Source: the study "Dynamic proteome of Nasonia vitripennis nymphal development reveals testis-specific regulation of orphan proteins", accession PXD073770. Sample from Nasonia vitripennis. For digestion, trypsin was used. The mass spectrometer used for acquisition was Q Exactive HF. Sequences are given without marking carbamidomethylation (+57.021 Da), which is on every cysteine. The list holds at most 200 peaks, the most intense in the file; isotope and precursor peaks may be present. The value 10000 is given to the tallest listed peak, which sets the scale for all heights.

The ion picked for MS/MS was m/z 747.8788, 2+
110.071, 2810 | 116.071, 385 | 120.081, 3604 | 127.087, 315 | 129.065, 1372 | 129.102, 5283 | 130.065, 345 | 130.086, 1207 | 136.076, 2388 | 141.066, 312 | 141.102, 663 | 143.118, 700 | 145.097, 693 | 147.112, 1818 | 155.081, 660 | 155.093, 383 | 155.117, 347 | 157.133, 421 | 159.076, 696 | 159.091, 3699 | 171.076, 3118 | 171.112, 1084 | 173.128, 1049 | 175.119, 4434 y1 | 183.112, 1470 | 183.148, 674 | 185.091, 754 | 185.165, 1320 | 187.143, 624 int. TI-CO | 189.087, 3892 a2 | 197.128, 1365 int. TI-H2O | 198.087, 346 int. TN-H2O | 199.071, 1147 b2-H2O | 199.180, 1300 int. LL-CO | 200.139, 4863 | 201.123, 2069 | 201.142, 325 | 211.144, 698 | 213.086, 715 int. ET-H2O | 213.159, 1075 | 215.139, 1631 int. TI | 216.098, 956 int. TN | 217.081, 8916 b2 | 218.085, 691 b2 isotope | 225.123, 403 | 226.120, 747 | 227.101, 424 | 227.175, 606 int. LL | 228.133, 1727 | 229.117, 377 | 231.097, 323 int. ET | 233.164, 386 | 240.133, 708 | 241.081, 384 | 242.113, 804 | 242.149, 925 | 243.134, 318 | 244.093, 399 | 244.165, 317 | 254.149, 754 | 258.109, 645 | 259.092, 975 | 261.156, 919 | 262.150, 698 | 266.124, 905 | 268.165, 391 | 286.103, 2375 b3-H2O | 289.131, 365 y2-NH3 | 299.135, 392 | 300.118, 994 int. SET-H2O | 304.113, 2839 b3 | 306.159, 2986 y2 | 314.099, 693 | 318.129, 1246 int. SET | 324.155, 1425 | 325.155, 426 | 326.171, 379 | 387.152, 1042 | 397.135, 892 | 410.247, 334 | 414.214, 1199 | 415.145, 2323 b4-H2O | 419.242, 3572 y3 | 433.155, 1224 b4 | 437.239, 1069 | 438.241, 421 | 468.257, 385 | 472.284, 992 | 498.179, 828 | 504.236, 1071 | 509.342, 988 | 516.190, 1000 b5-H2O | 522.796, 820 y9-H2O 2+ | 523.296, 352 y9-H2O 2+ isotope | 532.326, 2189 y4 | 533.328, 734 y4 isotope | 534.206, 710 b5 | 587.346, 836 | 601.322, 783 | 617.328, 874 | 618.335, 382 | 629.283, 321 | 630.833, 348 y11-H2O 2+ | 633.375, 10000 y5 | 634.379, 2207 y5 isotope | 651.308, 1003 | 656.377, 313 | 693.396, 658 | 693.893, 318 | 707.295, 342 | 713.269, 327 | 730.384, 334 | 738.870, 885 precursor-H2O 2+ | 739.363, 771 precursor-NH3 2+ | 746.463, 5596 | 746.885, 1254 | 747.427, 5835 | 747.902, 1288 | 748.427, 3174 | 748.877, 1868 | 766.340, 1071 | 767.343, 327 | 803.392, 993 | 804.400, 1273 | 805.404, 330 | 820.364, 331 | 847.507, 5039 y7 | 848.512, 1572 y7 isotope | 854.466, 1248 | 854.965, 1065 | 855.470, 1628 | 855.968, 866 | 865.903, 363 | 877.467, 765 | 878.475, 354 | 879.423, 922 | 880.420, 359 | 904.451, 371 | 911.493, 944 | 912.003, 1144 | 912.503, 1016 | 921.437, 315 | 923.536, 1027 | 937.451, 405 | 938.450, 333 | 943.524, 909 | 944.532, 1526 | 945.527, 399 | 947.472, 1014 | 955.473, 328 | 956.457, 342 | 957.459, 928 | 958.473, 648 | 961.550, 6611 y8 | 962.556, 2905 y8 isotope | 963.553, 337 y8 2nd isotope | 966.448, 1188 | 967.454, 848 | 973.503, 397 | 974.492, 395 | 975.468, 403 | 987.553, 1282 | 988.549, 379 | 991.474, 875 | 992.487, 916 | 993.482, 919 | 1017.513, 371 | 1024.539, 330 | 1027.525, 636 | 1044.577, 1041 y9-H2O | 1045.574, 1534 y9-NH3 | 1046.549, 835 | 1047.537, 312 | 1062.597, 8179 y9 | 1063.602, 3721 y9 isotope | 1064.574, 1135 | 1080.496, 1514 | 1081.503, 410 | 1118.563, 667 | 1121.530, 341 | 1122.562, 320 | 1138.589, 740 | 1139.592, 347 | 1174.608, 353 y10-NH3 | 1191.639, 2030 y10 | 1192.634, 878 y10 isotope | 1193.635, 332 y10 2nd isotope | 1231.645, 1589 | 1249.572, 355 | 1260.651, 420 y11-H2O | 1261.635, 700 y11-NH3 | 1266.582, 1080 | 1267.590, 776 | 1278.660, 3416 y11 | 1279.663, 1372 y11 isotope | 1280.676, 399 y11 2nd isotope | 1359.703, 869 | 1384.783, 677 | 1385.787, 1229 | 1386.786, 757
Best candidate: TDSETNTITLLMR
Conf.: 0.99
Alternative assignments: none
Theoretical neutral mass: 1493.7396 Da
Precursor error: +2.3 ppm
Explained intensity: 42%
Backbone bonds with an ion: 10 of 12
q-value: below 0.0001
Neutral mass: 1493.743 Da
Order not fixed by the main ion series: T1-D2, T7-I8